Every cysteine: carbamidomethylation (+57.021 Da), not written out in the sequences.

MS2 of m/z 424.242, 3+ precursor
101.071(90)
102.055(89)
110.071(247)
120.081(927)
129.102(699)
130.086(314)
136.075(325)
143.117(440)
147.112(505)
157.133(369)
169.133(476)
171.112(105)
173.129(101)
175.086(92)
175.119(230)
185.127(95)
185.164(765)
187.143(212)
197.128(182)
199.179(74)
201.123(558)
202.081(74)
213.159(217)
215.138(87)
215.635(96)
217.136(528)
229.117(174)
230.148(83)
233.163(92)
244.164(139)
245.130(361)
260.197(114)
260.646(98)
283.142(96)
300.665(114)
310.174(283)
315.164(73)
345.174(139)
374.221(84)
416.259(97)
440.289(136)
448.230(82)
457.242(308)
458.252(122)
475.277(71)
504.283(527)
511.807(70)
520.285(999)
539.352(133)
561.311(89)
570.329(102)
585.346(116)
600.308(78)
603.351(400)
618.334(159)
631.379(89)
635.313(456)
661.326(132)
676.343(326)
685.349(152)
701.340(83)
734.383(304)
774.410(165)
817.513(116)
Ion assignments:
110.071 → Imm-H
120.081 → Imm-F
129.102 → y1-18
130.086 → y1-17
147.112 → y1
260.197 → y2
585.346 → y10(2+)
817.513 → y7
Candidate: TTNHPFLISLK (prob. 90%)
Mods: none
Theoretical neutral mass: 1269.7081 Da
Explained intensity: 20%
Backbone bonds with an ion: 4 of 10
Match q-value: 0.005
Observed mass: 1269.704 Da

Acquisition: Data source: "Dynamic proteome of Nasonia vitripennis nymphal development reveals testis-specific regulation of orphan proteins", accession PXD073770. The sample was sourced from Nasonia vitripennis. The digesting enzyme was trypsin. The instrument used was Q Exactive HF.